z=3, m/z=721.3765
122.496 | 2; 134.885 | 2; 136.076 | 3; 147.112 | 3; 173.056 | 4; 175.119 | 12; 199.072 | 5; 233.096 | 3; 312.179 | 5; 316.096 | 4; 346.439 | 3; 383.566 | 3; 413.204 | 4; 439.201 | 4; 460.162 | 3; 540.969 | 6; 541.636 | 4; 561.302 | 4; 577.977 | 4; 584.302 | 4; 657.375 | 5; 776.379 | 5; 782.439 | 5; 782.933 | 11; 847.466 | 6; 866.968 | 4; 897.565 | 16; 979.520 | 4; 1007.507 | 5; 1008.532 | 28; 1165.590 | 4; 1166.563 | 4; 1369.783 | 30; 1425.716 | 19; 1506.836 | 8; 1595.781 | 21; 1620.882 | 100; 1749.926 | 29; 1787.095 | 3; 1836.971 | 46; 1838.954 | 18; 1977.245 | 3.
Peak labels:
y15	1620.882
y17	1836.971
y12	1369.783
y16	1749.926
y8	897.565
y1	175.119
y13	1506.836
y14++	782.439
y16-NH3++	866.968
b4	413.204
Candidate peptides:
1. [Gln->pyro-Glu]-QTISEGGHETIEIASRPVVR - 90%
Mods: cyclisation to pyroglutamate on the N-terminus
Elemental formula: C92H152N28O32
Mass error: -2.3 ppm
Bonds covered: 8 of 19
Source protein: Nesprin-1-like isoform X1 (LOC113497210, A0A7E5VVT2)
Species: Trichoplusia ni
Observed mass: 2161.108 Da

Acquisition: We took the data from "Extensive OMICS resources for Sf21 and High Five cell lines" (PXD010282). The study's record names Spodoptera frugiperda and Trichoplusia ni. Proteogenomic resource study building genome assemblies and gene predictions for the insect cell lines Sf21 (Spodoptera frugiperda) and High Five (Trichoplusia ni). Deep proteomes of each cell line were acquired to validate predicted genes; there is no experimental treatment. Conditions of this sample: strain: High Five; material: cells; extract: tryptic peptides, high pH reversed-phase prefractionated; method: MaxQuant Andromeda peak list, HCD FTMS. Protease used: trypsin. Fragment m/z values are singly charged equivalents where a charge could be assigned, and as recorded otherwise.